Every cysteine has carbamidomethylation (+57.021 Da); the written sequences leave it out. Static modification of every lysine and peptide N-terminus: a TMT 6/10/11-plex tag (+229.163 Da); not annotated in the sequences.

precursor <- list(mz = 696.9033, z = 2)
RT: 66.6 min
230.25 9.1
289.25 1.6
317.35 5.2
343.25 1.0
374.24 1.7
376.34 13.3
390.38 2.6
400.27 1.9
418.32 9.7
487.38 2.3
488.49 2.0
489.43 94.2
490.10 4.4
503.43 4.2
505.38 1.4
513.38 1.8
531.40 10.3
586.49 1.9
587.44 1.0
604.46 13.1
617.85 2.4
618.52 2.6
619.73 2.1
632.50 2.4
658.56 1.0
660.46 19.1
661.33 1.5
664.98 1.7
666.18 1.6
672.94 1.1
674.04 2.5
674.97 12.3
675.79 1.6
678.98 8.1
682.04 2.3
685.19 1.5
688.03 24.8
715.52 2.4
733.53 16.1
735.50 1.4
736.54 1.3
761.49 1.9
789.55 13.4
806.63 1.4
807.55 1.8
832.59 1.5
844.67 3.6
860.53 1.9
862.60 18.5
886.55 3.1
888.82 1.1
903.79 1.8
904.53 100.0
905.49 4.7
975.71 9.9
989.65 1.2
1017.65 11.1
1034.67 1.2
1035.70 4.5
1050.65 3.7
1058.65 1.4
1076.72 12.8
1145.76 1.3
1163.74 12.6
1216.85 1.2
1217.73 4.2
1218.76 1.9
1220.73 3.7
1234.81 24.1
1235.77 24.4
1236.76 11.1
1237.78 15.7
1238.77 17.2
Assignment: STIEEDLK
Est. probability: 0.99
Mods: only the fixed ones
Precursor mass error: +0.5 ppm
Backbone bonds with an ion: 7 of 7
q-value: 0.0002
Protein: Signal-induced proliferation-associated 1-like protein 1 (SIPA1L1, O43166)
Protein positions: 1535-1542
Neutral mass: 1391.792 Da
Fragment annotation: b(1) = 317.35, y(1) = 376.34, a(2) = 390.38, b(2) = 418.32, y(2) = 489.43, a(3) = 503.43, b(3) = 531.40, y(3) = 604.46, a(4) = 632.50, b(4) = 660.46, b(4) 13C = 661.33, precursor-H2O^2+ = 688.03, y(4)-H2O = 715.52, y(4) = 733.53, b(5) = 789.55, y(5)-H2O = 844.67, y(5) = 862.60, b(6)-H2O = 886.55, b(6) = 904.53, b(6) 13C = 905.49, y(6) = 975.71, b(7) = 1017.65, y(7) = 1076.72

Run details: Derived from Homo sapiens. The sample: run type: fraction series; strain: Jurkat; material: cells; health: T-cell acute lymphoblastic leukemia cell line; time: 4 hours; tmt channels: vehicle (DMSO) x3, ALV1 1 µM, ALV2 1 µM; fraction: 18. The peptides come from proteins digested with trypsin. Instrument used: Orbitrap Fusion Lumos. Fragmentation used: CID. The fragment scans are low resolution (about ±0.5 m/z).